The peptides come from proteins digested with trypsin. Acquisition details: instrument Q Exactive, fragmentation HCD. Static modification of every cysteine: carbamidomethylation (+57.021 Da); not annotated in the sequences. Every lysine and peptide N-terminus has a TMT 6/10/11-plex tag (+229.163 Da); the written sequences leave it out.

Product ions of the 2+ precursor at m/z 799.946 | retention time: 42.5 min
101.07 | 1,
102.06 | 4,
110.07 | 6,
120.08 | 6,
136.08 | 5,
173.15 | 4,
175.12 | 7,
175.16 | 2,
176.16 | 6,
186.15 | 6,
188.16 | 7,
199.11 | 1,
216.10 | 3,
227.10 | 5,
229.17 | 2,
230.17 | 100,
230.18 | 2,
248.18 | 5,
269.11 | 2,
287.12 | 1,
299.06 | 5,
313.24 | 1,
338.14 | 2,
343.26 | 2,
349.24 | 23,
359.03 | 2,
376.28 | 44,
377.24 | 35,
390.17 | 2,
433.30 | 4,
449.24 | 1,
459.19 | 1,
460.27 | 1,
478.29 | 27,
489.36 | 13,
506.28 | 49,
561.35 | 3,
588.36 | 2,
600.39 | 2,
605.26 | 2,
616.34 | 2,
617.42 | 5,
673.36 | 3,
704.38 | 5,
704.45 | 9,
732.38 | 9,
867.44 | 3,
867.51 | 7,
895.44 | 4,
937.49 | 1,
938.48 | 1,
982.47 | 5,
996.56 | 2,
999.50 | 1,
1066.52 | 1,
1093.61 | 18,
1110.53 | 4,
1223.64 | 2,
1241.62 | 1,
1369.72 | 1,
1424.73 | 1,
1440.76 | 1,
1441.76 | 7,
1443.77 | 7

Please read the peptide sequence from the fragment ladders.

With a charge of 2+, the precursor at m/z 799.946 amounts to 1597.877 Da as a neutral molecule.

y series, C-terminal end first, starting from the mass of water plus a proton (19.018):
y1 376.28: +357.26 = K(+229.16)
y2 489.36: +113.08 = L/I
y3 617.42: +128.06 = Q
y4 704.45: +87.03 = S
y5 867.51: +163.06 = Y
y6 996.56: +129.05 = E
y7 1093.61: +97.05 = P
Step from the last y ion to MH+: 505.27 = a gap that may be E + F, after taking off the terminal +229.16 (this step gives no order)

b ladder, starting at 1.007 for a proton, read from the N-terminus:
b1 377.24: +376.23 = F with the terminal +229.16
b2 506.28: +129.04 = E
b4 732.38: +226.10 = a gap that may be E + P (this step gives no order)
b5 895.44: +163.06 = Y
b6 982.47: +87.03 = S
b7 1110.53: +128.06 = Q
The whole peptide (MH+ - H2O) lies 470.34 above the last b ion, matching a gap that may be K(+229.16) + L/I (this step gives no order)

It matches FEPEYSQIK, which is 1597.876 Da by calculation. Telling L from I takes more than these masses.

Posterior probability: 99%
Peak identities:
101.07	imm Q
102.06	imm E
120.08	imm F
136.08	imm Y
199.11	int(EP-CO)
216.10	int(SQ)
227.10	int(EP)
230.17	whole tag
349.24	a1
376.28	y1
377.24	b1
390.17	int(PEY)
478.29	a2
489.36	y2
506.28	b2
600.39	y3-NH3
605.26	int(PEYSQ)
617.42	y3
704.38	a4
704.45	y4
732.38	b4
867.44	a5
867.51	y5
895.44	b5
982.47	b6
996.56	y6
1093.61	y7
1110.53	b7